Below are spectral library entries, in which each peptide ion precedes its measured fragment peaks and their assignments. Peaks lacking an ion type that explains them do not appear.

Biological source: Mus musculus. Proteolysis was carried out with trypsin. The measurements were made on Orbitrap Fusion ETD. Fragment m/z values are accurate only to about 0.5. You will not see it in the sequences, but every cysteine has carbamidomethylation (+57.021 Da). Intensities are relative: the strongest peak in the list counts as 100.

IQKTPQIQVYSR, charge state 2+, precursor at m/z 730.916
```
1) m/z=242.12, I=8 <b2>
2) m/z=370.20, I=9 <b3>
3) m/z=425.14, I=7 <y3>
4) m/z=471.28, I=34 <b4>
5) m/z=601.43, I=11 <y10-H2O 2+>
6) m/z=610.43, I=49 <y10 2+>
7) m/z=652.31, I=11 <y5>
8) m/z=674.43, I=9 <y11 2+>
9) m/z=696.30, I=96 <b6>
10) m/z=990.53, I=100 <y8>
11) m/z=991.49, I=58 <y8 isotope>
12) m/z=1073.59, I=9 <y9-H2O>
13) m/z=1091.55, I=46 <y9>
14) m/z=1092.49, I=31 <y9 isotope>
15) m/z=1219.65, I=17 <y10>
16) m/z=1220.65, I=10 <y10 isotope>
```
Posterior probability: 0.99